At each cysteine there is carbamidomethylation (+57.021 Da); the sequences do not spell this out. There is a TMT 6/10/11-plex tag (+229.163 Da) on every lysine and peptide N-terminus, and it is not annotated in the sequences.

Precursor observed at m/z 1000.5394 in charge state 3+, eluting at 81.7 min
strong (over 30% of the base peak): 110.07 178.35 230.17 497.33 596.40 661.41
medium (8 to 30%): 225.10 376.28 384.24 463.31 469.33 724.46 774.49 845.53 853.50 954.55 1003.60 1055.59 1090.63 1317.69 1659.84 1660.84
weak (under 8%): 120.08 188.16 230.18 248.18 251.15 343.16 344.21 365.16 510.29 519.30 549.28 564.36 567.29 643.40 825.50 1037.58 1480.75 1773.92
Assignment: PGIVQETTFDLGGDIHSGTALPTSK (99%)
Formula: C127[13C]8H217N31[15N]2O43 | Mass error: -1.8 ppm | Intensity explained: 85% | Bonds covered: 17 of 24 | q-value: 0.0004 | Protein: Afadin (AFDN, P55196) | Taxon: Homo sapiens | Neutral mass: 2998.596 Da
Peak annotations: 376.28: y1, 463.31: y2, 564.36: y3, 661.41: y4, 774.49: y5, 845.53: y6, 1003.60: y8, 1090.63: y9, 384.24: b2, 497.33: b3, 596.40: b4, 724.46: b5, 853.50: b6, 954.55: b7, 1055.59: b8, 1317.69: b10, 1659.84: b14, 643.40: y4-H2O, 1037.58: b8-H2O, 469.33: a3, 825.50: a6, 225.10: HS internal, 251.15: IH internal, 343.16: DLGG internal, 110.07: imm(H), 120.08: imm(F), 230.17: intact tag, 1660.84: b14+i

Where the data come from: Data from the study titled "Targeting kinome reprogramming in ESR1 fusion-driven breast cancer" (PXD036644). Species in the dataset: Homo sapiens and Mus musculus. Sample details: material: patient-derived xenograft tumor; clinical group: ER-positive breast cancer; fraction: 04. The enzyme used for digestion was trypsin. Which instrument and fragmentation? LTQ Orbitrap and HCD.